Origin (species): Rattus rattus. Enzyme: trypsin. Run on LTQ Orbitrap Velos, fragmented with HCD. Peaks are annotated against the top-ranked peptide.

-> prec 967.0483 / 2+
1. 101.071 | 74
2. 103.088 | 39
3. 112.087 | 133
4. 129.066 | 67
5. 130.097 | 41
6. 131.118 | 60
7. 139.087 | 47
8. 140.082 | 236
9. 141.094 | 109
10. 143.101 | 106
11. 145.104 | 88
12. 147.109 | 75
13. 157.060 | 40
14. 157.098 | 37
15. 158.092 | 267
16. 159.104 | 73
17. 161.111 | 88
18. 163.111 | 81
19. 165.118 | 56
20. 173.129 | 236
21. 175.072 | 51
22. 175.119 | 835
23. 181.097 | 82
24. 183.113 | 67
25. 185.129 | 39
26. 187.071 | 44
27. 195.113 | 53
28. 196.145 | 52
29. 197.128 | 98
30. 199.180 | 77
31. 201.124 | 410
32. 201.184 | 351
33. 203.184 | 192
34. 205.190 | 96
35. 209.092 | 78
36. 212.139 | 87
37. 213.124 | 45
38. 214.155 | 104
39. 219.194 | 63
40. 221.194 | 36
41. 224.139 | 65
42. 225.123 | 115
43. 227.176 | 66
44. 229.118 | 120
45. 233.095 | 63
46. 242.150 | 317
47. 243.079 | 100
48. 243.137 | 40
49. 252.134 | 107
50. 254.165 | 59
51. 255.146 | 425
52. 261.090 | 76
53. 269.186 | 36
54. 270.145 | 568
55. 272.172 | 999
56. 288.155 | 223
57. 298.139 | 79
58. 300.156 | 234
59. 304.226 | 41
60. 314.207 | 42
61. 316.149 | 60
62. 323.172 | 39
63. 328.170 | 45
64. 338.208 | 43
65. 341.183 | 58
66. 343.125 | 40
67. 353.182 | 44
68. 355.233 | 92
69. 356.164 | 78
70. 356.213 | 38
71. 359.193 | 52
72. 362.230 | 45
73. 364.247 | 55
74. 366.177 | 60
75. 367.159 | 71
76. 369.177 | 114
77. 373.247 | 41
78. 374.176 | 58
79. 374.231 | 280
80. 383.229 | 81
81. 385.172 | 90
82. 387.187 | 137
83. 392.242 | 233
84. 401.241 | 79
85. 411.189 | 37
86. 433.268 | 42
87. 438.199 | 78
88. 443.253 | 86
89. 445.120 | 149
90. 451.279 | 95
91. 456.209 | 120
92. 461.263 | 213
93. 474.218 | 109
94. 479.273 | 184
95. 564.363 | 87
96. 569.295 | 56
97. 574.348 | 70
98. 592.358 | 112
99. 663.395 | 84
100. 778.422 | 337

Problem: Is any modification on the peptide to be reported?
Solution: Yes. What should be reported: an iTRAQ 8-plex tag on the N-terminus.

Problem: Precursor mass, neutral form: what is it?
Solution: (m/z − 1.00728) × 2 = 1932.082 Da.

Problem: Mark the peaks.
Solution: Imm-Q = 101.071 | Imm-R-NH3 = 112.087 | y1-NH3 = 158.092 | y1 = 175.119 | y2-H2O = 254.165 | y2-NH3 = 255.146 | internal-ISS-H2O = 270.145 | y2 = 272.172 | internal-ISS = 288.155 | internal-DIS-H2O = 298.139 | internal-LAD = 300.156 | internal-SLL = 314.207 | internal-DIS = 316.149 | internal-LLQ = 355.233 | a1 = 364.247 | internal-SLAD = 387.187 | b1 = 392.242 | internal-ISSL = 401.241 | a2 = 451.279 | b2-H2O = 461.263 | b2 = 479.273 | a3 = 564.363 | b3-H2O = 574.348 | b3 = 592.358 | b4 = 663.395 | b5 = 778.422

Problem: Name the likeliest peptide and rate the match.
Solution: [iTRAQ8plex]-SSLADISSLLQIEPR
P(correct): 99%
Other possibilities: nothing close

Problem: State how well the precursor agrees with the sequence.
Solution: The theoretical m/z is 967.0490, which gives an error of -0.7 ppm.

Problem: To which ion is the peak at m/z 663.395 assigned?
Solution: m/z 663.395, ion b4, the first 4 residues (SSLA), charge 1+.

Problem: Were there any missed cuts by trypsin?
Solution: Missed cleavages: none.

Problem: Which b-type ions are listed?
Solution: b1, b2, b3, b4 and b5.